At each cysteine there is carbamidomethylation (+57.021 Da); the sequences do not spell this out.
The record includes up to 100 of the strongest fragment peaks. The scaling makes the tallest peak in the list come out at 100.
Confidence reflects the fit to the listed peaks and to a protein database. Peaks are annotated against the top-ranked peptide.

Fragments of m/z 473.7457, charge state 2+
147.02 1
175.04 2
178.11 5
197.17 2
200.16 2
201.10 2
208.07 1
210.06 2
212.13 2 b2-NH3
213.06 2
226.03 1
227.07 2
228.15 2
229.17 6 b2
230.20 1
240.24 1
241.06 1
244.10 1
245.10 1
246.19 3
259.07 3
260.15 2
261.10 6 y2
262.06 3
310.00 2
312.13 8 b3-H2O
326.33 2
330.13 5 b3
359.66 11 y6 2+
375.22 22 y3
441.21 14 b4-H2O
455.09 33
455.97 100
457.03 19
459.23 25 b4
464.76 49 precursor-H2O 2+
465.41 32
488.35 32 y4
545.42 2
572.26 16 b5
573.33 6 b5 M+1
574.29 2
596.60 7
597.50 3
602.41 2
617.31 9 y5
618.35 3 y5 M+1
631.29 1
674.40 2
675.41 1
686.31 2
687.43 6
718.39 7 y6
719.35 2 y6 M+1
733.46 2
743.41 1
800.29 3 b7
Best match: [Formyl]-ISTELNNK (confidence 85%); alternatively anything else (confidence 15%)
PTMs: formylation on the N-terminus | Molecular formula: C39H67N11O16 | Monoisotopic mass: 945.4767 Da | Precursor mass error: +0.1 ppm | Share of listed intensity explained: 46% | Cleavages seen: 6 of 7 | Source protein: SWI/SNF chromatin-remodeling complex subunit SWI1 (SWI1, P09547) | Species: Saccharomyces cerevisiae | Neutral mass: 945.477 Da

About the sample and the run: This sample is of Saccharomyces cerevisiae origin. Conditions of this sample: material: Snf2-GFP affinity purification; extract: GFP nanobody pull-down, in-gel trypsin digest. Protease used: trypsin. Tandem mass spectra were obtained on Orbitrap Fusion. Fragments were measured at unit resolution, so match them within 0.5 m/z.